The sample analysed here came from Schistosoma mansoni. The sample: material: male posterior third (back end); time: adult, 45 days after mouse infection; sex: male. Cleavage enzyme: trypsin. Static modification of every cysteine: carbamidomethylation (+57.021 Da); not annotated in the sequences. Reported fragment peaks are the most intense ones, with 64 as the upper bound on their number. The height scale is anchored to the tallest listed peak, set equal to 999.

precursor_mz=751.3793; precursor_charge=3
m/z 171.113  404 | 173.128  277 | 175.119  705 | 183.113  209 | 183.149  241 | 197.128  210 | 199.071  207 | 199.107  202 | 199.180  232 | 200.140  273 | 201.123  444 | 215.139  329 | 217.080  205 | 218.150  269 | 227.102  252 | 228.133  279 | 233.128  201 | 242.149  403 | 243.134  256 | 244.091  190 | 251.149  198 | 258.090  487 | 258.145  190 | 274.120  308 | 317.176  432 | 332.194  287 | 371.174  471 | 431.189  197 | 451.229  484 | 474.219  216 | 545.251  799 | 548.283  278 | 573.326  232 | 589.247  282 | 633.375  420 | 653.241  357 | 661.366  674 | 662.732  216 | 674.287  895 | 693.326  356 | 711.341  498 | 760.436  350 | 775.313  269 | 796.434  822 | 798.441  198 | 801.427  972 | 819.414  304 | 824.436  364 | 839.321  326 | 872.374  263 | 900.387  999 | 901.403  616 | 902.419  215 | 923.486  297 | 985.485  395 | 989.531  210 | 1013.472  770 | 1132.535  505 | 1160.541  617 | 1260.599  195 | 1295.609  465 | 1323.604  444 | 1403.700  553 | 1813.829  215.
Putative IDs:
- RCLDEPELFYKPCIVNAK (99%)
Modifications: only the fixed ones
Formula: C100H158N26O29S2
Monoisotopic mass: 2251.1129 Da
Mass error: +1.4 ppm
Share of listed intensity explained: 32%
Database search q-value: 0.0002
Protein's organism: Schistosoma mansoni
Stretches of unproven order: R1-D4, P6-E7, P12-V15, A17-K18
Ions assigned:
218.150 y2
332.194 y3
801.427 y7
545.251 b4
674.287 b5
900.387 b7
1013.472 b8
1160.541 b9
1323.604 b10
200.140 y2-H2O
201.123 y2-NH3
1295.609 a10
371.174 internal-PCI